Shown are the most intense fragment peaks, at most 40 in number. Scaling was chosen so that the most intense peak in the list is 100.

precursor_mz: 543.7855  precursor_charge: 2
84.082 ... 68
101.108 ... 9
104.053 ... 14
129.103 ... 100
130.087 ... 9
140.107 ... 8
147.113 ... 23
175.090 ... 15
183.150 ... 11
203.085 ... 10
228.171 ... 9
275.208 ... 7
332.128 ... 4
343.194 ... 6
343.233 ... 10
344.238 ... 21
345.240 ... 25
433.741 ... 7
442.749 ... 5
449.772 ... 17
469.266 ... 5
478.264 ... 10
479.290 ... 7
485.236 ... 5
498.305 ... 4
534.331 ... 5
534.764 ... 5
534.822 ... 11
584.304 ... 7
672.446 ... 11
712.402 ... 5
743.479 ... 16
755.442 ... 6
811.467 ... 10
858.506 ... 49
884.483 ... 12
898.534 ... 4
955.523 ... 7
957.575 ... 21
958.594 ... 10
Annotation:
mz,ion
147.113,y1
498.305,y4
755.442,y6
884.483,y7
442.749,y7^2+
955.523,y8
478.264,y8^2+
203.085,b2
332.128,b3
129.103,y1-18
130.087,y1-17
433.741,y7-18^2+
175.090,a2
343.233,internal-KLT
84.082,immonium K-17
101.108,immonium K
104.053,immonium M
Interpretation: MAEEKLTHK, 0.99
Mods: none | Molecular formula: C46H79N13O15S | Theoretical neutral mass: 1085.5539 Da | Error: +2.3 ppm | Intensity explained: 53% | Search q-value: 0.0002 | Protein match: Stathmin (STMN1, P16949) | Organism: Homo sapiens

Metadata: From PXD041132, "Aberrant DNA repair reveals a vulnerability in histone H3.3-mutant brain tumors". This one is from Homo sapiens. Sample conditions: strain: U2OS; material: cells (histone gel bands from total extract). Digested with trypsin. Fragmentation was carried out by HCD, with Q Exactive HF as the instrument.